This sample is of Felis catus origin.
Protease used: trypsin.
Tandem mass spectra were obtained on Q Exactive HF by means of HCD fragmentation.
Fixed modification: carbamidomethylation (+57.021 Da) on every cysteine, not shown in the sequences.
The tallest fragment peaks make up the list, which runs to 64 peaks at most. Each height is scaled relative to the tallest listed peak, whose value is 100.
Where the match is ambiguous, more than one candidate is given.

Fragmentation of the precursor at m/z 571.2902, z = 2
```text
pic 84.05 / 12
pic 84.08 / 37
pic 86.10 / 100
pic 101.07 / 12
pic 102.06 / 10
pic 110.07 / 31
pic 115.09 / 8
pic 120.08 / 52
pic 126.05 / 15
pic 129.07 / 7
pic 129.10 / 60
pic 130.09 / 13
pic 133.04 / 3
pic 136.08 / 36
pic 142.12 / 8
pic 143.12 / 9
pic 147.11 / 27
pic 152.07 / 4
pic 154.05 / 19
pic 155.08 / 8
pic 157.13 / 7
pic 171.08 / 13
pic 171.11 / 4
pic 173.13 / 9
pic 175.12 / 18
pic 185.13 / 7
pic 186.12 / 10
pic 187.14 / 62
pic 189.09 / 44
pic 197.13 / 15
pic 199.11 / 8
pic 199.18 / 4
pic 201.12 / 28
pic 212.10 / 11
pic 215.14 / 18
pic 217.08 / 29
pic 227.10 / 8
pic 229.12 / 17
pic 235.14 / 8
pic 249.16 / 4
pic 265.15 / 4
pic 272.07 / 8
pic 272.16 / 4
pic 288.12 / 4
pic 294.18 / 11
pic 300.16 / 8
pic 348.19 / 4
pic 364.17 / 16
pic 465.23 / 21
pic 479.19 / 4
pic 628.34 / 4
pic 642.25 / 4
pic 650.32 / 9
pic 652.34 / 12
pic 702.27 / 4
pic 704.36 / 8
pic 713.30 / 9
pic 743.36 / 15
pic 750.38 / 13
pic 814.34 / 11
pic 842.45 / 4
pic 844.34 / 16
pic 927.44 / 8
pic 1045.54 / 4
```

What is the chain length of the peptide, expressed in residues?
Residues: 10.

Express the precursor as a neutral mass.
1140.566 Da. Working: subtract the proton mass 1.00728 from the m/z, then multiply by 2.

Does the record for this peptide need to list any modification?
None to report.

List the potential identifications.
LTITAYDCGK [0.99]

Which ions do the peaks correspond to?
86.10  Imm-L/I
187.14  a2
129.10  y1-H2O
84.08  Imm-K-NH3
136.08  Imm-Y
147.11  y1
215.14  b2
364.17  y3
197.13  b2-H2O
130.09  y1-NH3
814.34  y7
186.12  y2-H2O
713.30  y6
927.44  y8
642.25  y5
479.19  y4
133.04  Imm-C(cam)

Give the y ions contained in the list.
y1, y3, y4, y5, y6, y7 and y8.

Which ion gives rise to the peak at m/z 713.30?
Identity of m/z 713.30: y6 - the last 6 residues (AYDCGK), charge 1+.

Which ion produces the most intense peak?
The peak at m/z 86.10 is the ion Imm-L/I, which here means the immonium ion of leucine or isoleucine.